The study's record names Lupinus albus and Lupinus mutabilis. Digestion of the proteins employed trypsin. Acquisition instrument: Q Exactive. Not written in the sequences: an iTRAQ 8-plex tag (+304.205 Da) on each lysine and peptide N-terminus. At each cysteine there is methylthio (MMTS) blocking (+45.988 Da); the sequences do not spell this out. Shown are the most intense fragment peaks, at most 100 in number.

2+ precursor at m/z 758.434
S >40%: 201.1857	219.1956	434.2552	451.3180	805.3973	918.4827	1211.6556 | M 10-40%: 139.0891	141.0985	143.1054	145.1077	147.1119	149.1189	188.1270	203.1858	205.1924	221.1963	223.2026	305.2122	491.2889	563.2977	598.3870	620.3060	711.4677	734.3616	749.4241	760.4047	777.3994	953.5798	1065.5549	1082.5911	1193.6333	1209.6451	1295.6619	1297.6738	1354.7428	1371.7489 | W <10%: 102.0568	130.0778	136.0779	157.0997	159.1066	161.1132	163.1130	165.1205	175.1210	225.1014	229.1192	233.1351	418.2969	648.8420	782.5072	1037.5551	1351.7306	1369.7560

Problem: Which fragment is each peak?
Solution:
305.2122	whole tag
434.2552	b1
451.3180	y1
563.2977	b2
598.3870	y2
711.4677	y3
734.3616	b4
749.4241	p-H2O++
777.3994	a5
782.5072	y4
805.3973	b5
918.4827	b6
953.5798	y6
1037.5551	a7
1065.5549	b7

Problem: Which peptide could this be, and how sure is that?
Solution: {"EEGNALFK": "very high"}

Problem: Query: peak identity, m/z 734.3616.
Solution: The peak at m/z 734.3616 is b4: the first 4 residues (EEGN), charge 1+.

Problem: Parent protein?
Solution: peptidylprolyl isomerase (Lalb_Chr19g0125951, A0A6A4NZL5, Lupinus albus), residues 402 to 409; the same sequence is also encoded elsewhere (other genes: 2).